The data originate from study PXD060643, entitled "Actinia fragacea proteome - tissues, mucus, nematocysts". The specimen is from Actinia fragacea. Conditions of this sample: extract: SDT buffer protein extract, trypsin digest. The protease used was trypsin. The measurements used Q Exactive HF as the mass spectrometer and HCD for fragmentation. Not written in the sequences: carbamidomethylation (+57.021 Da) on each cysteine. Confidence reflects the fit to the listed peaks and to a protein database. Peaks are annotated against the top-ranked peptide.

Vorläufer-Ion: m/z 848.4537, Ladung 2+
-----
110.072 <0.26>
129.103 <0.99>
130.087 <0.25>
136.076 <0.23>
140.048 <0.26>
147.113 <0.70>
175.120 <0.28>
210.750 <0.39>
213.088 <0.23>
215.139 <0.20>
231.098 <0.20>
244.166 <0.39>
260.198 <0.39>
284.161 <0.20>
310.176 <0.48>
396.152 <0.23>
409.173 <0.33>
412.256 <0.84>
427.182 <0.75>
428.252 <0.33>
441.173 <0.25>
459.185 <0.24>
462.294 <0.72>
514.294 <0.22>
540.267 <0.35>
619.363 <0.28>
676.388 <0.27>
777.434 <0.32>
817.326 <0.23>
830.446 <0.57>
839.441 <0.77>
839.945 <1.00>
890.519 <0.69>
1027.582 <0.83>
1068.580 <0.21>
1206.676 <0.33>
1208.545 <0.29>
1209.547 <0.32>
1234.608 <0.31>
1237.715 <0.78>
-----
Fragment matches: imm H at 110.072, y1-H2O+ at 129.103, y1-NH3+ at 130.087, y1+ at 147.113, b2-H2O+ at 213.088, internal-LT at 215.139, b2+ at 231.098, y2+ at 260.198, b4-H2O+ at 441.173, b4+ at 459.185, y4+ at 462.294, y9++ at 514.294, y11++ at 619.363, y6+ at 676.388, y7+ at 777.434, p-H2O++ at 839.441, p-NH3++ at 839.945, y8+ at 890.519, y9+ at 1027.582, b11+ at 1234.608, y11+ at 1237.715
Peptide call: ETNNPIHLTVDTTLK [firm, 99%]
Formula: C73H122N20O26
Theoretical neutral mass: 1694.8839 Da
Error: +5.3 ppm
Explained intensity: 58%
Cleavages seen: 9 of 14
Protein match: Eukaryotic translation initiation factor 3 subunit F (LOC116301758, A0A6P8IJ43)
Neutral mass: 1694.893 Da
Residues the ladder does not order: E1-T2, P5-I6, V10-D11